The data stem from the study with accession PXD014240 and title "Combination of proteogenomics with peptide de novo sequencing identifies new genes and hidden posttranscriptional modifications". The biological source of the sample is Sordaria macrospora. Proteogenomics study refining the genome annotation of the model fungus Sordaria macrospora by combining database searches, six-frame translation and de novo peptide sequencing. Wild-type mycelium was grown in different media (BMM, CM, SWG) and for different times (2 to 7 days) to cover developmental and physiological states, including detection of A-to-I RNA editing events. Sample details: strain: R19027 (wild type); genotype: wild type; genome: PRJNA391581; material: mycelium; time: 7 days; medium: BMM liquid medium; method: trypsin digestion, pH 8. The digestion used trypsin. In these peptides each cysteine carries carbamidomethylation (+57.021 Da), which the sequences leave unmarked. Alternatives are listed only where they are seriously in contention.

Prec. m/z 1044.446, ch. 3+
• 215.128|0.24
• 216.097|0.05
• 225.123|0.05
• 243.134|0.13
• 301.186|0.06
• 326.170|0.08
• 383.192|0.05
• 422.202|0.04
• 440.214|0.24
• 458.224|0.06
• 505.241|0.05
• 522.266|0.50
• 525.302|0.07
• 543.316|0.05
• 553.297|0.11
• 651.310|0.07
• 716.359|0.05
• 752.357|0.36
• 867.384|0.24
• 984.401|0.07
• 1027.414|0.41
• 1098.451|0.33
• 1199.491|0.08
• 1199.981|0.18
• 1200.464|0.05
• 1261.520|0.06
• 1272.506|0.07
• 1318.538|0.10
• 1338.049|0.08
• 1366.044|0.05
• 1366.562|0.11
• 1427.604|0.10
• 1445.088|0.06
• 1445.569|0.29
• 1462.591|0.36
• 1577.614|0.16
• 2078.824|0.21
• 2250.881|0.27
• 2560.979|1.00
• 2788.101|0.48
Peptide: ELTGGIYFGDRTEDDGSGYACDTEPYSR, 0.99
Calculated monoisotopic mass: 3130.3098 Da; Backbone bonds with an ion: 14 of 27; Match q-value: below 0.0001; Residues whose order the peaks leave open: E1-L2, T3-G5, I6-F8, G9-D10, R11-D14, G16-S17, P25-R28
Explained peaks:
216.097 int TGG
225.123 b2-H2O
243.134 b2
326.170 b3-H2O
383.192 b4-H2O
440.214 b5-H2O
458.224 b5
505.241 y4-NH3
522.266 y4
553.297 b6-H2O
651.310 y5
716.359 b7-H2O
752.357 y6
867.384 y7
1027.414 y8
1098.451 y9
1261.520 y10
1272.506 y22-NH3²⁺
1318.538 y11
1445.088 y26²⁺
1445.569 y13-NH3
1462.591 y13
1577.614 y14
2078.824 y18
2250.881 y20